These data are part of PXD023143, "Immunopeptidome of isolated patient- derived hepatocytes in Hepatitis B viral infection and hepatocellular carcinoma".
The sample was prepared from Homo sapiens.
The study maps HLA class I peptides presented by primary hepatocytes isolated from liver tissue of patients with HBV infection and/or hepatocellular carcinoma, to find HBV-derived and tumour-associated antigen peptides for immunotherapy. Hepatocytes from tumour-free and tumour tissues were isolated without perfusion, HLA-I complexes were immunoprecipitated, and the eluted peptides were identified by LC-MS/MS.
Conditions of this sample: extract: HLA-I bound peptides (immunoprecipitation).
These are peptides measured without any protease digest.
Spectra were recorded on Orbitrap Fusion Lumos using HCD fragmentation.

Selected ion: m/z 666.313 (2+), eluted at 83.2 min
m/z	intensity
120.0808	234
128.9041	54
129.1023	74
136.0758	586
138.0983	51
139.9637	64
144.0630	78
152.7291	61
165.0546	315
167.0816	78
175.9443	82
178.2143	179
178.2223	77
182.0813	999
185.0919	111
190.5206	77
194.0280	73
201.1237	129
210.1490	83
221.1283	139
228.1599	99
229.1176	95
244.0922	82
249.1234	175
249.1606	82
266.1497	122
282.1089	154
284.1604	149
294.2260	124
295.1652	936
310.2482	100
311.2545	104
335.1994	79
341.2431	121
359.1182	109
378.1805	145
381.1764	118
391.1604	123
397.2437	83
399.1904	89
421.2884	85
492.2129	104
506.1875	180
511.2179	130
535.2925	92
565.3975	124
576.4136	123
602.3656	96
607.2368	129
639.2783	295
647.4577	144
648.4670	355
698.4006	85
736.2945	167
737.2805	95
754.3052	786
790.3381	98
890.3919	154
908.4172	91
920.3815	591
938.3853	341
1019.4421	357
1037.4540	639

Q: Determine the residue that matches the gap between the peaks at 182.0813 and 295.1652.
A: They sit 113.0839 apart, and that matches leucine or isoleucine (L/I) (residue mass 113.0841).

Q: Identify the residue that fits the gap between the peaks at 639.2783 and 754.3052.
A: The distance between the peaks is 115.0269, which fits the residue mass of aspartate (D), 115.0269.

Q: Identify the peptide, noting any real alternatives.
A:
  FTFDQDPSVLY (almost certain)

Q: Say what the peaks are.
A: Imm-F 120.0808; Imm-Y 136.0758; int PS-H2O 167.0816; y1+ 182.0813; int PS 185.0919; a2+ 221.1283; int DQ 244.0922; b2+ 249.1234; int PSV-H2O 266.1497; int PSV 284.1604; y2+ 295.1652; int DQD 359.1182; b3-H2O+ 378.1805; int FDQ 391.1604; int PSVL 397.2437; int DPSV 399.1904; int FDQD 506.1875; b4+ 511.2179; b5+ 639.2783; b6-H2O+ 736.2945; b6-NH3+ 737.2805; b6+ 754.3052; b8-H2O+ 920.3815; b8+ 938.3853; b9-H2O+ 1019.4421; b9+ 1037.4540